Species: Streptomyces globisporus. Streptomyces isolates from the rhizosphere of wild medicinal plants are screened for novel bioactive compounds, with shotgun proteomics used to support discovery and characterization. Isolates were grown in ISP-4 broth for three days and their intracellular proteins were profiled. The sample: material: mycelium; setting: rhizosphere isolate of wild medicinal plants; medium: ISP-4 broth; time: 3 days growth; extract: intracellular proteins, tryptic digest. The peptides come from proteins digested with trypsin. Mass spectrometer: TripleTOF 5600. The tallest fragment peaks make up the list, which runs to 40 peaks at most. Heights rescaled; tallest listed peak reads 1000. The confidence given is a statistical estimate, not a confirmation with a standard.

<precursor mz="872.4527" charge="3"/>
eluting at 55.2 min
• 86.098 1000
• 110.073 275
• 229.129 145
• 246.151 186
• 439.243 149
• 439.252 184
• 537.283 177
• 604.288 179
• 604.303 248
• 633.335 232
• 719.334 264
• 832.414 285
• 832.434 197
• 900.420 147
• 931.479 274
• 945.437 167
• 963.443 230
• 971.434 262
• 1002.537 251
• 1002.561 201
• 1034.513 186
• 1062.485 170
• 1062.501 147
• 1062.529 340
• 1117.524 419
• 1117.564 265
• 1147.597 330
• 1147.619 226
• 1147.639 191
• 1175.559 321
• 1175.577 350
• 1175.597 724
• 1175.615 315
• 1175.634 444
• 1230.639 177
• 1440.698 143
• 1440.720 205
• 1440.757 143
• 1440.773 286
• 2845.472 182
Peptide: RFSLEGGESVIPLLDAVIDSAAEAR
Confidence: 0.45
Close rivals: RFSLEGGESVIPLLDAVLDSAAEAR - 0.45
Fragment ions, taking the likeliest candidate: immonium L/I (86.098) | y2-17 (229.129) | int PLLD (439.252) | y6 (604.303) | b5 (633.335) | y7 (719.334) | y8 (832.414) | y9 (931.479) | b9-18 (945.437) | b9 (963.443) | y10 (1002.537) | b10 (1062.529) | y11 (1117.564) | y23-18(2+) (1147.597) | a11 (1147.619) | b11 (1175.597) | y12 (1230.639) | y14 (1440.773)